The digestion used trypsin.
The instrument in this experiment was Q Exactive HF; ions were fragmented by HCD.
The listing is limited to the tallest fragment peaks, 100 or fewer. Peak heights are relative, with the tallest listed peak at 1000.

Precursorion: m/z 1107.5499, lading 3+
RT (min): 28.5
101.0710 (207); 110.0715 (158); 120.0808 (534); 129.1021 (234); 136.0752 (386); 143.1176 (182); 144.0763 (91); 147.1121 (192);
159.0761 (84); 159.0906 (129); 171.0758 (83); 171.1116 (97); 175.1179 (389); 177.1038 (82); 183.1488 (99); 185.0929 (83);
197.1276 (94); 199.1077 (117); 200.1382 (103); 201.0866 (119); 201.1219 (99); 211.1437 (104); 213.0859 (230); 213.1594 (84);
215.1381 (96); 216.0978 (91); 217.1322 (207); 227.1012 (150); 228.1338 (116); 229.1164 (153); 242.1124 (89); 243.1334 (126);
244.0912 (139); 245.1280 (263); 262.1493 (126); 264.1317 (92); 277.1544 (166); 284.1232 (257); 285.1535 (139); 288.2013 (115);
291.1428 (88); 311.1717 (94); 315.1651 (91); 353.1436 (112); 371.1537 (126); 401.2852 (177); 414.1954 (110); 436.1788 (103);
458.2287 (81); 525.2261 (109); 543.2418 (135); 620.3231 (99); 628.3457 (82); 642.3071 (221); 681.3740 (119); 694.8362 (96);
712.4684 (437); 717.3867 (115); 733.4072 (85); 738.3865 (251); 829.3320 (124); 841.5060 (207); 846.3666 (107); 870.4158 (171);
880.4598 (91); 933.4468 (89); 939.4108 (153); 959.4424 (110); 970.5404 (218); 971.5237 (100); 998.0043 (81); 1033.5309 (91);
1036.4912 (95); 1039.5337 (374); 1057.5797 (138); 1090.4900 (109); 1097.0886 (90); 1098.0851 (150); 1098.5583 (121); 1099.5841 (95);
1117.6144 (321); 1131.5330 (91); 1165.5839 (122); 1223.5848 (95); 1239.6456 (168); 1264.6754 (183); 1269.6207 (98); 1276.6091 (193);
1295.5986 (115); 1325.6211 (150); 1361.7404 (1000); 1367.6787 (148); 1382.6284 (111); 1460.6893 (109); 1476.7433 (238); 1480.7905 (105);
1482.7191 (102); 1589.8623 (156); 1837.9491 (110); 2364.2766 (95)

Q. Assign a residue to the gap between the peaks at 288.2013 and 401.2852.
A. Gap 113.0839: leucine or isoleucine (L/I), residue mass 113.0841.

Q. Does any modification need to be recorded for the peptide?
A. No reportable modification.

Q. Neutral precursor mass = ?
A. 3319.628 Da, found by subtracting 1.00728 from the m/z and multiplying the difference by 3.

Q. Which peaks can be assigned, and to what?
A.
175.1179 y1 +R
288.2013 y2 +I
401.2852 y3 +I
712.4684 y6 +PTL
841.5060 y7 +E
970.5404 y8 +E
1117.6144 y9 +F
1264.6754 y10 +F
1361.7404 y11 +P
681.3740 y11^2
1589.8623 y13 +LD
171.1116 b2 +GI
285.1535 b3 +N
414.1954 b4 +E
846.3666 b8
959.4424 b9 +L
1090.4900 b10 +M
829.3320 b8-17
143.1176 a2
284.1232 int PDA
371.1537 int PDAS
543.2418 int PDASTA
120.0808 immonium F

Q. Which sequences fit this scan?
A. GINESDMVLMPDASTAVLDPFFEEPTLIIR
Chance of being right: 99%